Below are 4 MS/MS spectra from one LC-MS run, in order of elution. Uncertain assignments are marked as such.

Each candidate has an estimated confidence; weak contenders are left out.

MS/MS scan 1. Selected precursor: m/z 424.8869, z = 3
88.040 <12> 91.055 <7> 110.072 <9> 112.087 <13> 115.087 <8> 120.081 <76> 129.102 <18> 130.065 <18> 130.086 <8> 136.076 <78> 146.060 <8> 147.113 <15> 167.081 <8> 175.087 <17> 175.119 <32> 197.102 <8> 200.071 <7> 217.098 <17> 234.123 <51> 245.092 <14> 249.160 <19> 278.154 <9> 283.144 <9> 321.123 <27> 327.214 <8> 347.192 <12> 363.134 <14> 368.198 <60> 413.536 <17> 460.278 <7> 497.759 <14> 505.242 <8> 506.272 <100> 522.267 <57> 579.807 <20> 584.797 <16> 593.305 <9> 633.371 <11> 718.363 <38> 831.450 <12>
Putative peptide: NFYLGRPYSR
Confidence: fairly high, 90%
Cleavages seen: 5 of 9
Measured neutral mass: 1271.639 Da
Peak labels:
- y8++, 506.272
- imm. Y, 136.076
- imm. F, 120.081
- y6++, 368.198
- y4, 522.267
- a2, 234.123
- y6-NH3, 718.363
- y1, 175.119
- y9++, 579.807
- b2-NH3, 245.092
- y8-NH3++, 497.759
- imm. R-NH3, 112.087
- y7-NH3, 831.450
- int(LGR), 327.214
- y4-NH3, 505.242

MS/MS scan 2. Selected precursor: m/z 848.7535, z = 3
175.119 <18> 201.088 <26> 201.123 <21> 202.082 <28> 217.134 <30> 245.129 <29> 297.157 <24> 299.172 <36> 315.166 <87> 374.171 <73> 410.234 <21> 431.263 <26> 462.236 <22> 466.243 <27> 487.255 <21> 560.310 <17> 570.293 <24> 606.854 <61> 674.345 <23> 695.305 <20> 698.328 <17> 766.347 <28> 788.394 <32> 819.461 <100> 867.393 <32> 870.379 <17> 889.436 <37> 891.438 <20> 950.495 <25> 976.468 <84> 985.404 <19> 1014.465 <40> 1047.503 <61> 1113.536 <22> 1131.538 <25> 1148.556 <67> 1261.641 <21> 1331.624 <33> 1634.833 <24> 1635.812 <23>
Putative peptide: unknown
Measured neutral mass: 2543.239 Da

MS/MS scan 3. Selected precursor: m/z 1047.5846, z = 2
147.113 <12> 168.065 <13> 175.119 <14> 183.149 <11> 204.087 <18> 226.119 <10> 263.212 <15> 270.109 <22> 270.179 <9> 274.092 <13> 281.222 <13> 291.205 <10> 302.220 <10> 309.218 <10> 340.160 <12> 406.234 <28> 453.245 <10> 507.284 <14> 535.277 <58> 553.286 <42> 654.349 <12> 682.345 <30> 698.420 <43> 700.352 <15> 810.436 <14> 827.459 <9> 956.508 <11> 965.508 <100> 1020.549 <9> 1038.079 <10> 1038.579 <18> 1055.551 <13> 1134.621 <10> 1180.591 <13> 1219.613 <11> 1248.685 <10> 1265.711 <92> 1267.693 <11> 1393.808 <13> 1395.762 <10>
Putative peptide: unassigned
Measured neutral mass: 2093.155 Da

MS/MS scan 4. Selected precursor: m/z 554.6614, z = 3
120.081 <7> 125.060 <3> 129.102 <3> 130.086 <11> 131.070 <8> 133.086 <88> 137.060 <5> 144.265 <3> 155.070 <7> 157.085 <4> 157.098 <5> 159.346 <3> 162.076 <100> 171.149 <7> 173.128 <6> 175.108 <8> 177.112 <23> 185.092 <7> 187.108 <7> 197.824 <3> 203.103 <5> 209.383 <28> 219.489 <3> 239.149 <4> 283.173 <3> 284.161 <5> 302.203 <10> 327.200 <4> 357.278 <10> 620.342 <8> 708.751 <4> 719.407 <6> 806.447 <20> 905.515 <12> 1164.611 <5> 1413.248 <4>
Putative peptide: unidentified
Measured neutral mass: 1660.962 Da

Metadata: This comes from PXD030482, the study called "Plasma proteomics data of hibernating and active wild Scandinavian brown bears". Species: Ursus arctos arctos. Recorded for this sample: material: blood plasma (EDTA); extract: 50K MWCO filter permeate. Peptides were produced with trypsin as the protease. Fragment spectra were generated by HCD and measured on Q Exactive HF.